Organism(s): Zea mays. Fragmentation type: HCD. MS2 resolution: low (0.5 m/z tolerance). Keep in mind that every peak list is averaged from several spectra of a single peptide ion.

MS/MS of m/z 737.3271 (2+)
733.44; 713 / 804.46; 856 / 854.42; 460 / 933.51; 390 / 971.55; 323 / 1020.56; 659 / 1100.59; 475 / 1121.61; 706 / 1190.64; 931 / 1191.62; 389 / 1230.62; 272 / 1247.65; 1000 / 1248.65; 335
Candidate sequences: {"KGS(+79.97)TSEALSQEEK": "80%", "KGST(+79.97)SEALSQEEK": "15%"}
The doubt is over which residue is modified.
Peaks accounted for (best match):
733.44 → y6
804.46 → y7
933.51 → y8
1020.56 → y9
1121.61 → y10
854.42 → b8
1190.64 → y11-H3PO4
1247.65 → y12-H3PO4
971.55 → b10-H3PO4
1100.59 → b11-H3PO4
1191.62 → y11-H3PO4 isotope
1248.65 → y12-H3PO4 isotope